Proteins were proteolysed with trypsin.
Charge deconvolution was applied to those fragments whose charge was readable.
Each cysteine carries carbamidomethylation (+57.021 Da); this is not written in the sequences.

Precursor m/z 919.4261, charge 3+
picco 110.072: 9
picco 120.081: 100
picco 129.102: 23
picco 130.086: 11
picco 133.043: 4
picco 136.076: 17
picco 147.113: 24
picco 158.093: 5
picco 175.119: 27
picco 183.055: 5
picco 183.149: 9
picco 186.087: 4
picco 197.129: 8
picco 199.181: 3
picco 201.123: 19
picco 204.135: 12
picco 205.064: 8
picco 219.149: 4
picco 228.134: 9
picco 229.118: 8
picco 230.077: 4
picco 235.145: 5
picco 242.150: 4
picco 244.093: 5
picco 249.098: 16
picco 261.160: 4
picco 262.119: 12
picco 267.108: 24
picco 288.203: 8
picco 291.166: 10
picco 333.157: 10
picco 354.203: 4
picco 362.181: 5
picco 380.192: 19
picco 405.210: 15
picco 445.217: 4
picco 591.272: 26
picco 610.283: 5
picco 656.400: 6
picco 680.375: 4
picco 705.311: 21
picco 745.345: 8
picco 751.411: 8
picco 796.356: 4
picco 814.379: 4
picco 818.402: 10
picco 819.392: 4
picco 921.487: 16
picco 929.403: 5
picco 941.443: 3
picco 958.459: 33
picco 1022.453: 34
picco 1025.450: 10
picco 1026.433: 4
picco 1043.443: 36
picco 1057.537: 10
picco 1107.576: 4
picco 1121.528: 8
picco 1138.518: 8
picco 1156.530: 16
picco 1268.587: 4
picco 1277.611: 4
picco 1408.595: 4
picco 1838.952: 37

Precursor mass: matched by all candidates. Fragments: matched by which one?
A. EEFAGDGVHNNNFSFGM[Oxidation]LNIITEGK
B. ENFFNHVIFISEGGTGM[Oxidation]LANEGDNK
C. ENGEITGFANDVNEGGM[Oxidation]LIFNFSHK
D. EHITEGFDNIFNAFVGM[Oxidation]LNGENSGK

D.

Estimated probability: 0.99
Peak annotations: 147.113 y1, 204.135 y2, 291.166 y3, 405.210 y4, 591.272 y6, 705.311 y7, 818.402 y8, 1022.453 y10, 1121.528 y11, 1268.587 y12, 1138.518 y21++, 267.108 b2, 380.192 b3, 610.283 b5, 814.379 b7, 929.403 b8, 1043.443 b9, 1156.530 b10, 129.102 y1-H2O, 130.086 y1-NH3, 958.459 y10-CH4SO, 249.098 b2-H2O, 362.181 b3-H2O, 796.356 b7-H2O, 1026.433 b9-NH3, 158.093 int NA-CO, 186.087 int NA, 205.064 int GM[Oxidation], 228.134 int NI, 230.077 int DN, 244.093 int EN, 261.160 int IF, 262.119 int FN, 333.157 int FNA, 110.072 imm. H, 120.081 imm. F